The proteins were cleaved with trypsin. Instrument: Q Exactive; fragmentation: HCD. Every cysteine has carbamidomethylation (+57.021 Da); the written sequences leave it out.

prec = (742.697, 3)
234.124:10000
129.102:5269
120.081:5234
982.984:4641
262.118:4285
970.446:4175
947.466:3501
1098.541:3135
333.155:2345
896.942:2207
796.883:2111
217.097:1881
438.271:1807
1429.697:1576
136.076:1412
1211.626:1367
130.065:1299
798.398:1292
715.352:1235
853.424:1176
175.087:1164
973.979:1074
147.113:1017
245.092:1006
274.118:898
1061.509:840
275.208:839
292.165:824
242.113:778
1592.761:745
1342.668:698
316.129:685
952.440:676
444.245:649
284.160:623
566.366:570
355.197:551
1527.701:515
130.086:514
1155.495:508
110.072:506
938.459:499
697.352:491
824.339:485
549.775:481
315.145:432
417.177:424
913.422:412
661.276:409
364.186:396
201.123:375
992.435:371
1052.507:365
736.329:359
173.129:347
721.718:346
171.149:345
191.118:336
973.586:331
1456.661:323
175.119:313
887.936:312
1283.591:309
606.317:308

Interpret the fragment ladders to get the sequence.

Neutral precursor mass: 2225.069 Da, from m/z 742.697 at charge 3+.

y series (read from the C-terminus; start 19.018, water plus a proton):
y1 147.113: +128.095 = K
y2 275.208: +128.095 = K
y3 438.271: +163.063 = Y
y 697.352: +259.081 = maybe C(+57.02) + V, or M + Q; order not shown
y 798.398: +101.046 = T
y 913.422: +115.024 = D
y 970.446: +57.024 = G
y 1098.541: +128.095 = K
y 1211.626: +113.085 = L/I
y 1342.668: +131.042 = M
y 1429.697: +87.029 = S
y 1592.761: +163.064 = Y
Subtracting the last y ion from MH+: 633.32 = a gap of unknown composition

With a proton (1.007) as the starting point, the b ladder from the N-terminus reads:
b2 262.118: +261.111 = maybe F + N; order not shown
b3 333.155: +71.037 = A

Given the precursor mass, the b ion at 333.155 and the y ion at 1592.761 break bonds that are 301.17 apart: a gap of unknown composition

Putting the steps together: [261.111 Da]A[301.17 Da]YSMLKGDT[259.081 Da]YKK. This is not a full sequence. Read L as L or I.

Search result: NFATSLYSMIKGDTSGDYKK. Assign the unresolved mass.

261.111 = NF (calculated 261.111)
301.17 = TSL (calculated 301.164)
259.081 = SGD (calculated 259.080)
Its calculated mass is 2225.067 Da, and the precursor gives 2225.069.

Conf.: confident
Ion assignments: 234.124 (a2); 129.102 (y1-H2O); 120.081 (Imm-F); 982.984 (y18++); 262.118 (b2); 970.446 (y9); 947.466 (y17++); 1098.541 (y10); 333.155 (b3); 896.942 (y16++); 796.883 (y14++); 438.271 (y3); 1429.697 (y13); 136.076 (Imm-Y); 1211.626 (y11); 798.398 (y7); 715.352 (y13++); 853.424 (y15++); 973.979 (y18-H2O++); 147.113 (y1); 245.092 (b2-NH3); 275.208 (y2); 292.165 (internal YK); 1592.761 (y14); 1342.668 (y12); 316.129 (b3-NH3); 952.440 (y9-H2O); 130.086 (y1-NH3); 938.459 (y17-H2O++); 697.352 (y6); 549.775 (y10++); 315.145 (b3-H2O); 417.177 (b4-NH3); 913.422 (y8); 364.186 (internal SLY); 201.123 (internal SL); 173.129 (internal SL-CO); 887.936 (y16-H2O++); 606.317 (y11++)